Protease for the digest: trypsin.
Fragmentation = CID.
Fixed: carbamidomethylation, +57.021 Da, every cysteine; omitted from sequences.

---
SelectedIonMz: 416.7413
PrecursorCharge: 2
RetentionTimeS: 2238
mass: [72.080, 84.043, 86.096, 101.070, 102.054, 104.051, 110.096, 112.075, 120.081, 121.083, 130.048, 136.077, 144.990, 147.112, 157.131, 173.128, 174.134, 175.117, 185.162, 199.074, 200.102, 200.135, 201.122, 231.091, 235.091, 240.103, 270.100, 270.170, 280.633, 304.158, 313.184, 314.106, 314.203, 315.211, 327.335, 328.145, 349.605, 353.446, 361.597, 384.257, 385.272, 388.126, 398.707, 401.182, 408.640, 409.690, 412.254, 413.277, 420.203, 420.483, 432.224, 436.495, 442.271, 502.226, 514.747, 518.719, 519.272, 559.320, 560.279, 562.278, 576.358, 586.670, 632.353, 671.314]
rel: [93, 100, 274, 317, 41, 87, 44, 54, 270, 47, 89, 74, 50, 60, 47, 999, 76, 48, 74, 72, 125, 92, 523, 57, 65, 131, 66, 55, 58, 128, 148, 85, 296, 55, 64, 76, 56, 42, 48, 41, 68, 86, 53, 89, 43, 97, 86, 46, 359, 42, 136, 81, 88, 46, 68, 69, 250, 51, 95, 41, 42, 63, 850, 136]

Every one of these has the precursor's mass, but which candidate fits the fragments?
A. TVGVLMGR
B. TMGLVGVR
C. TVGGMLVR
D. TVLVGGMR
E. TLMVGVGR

Option D: TVLVGGMR. The b and y ion matches total 3 for A, 1 for B, 3 for C, 7 for D and 1 for E.

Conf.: probable
Peak assignments: 72.080 = imm V, 86.096 = imm L/I, 104.051 = imm M, 173.128 = a2+, 175.117 = y1+, 201.122 = b2+, 314.203 = b3+, 413.277 = b4+, 420.203 = y4+, 519.272 = y5+, 632.353 = y6+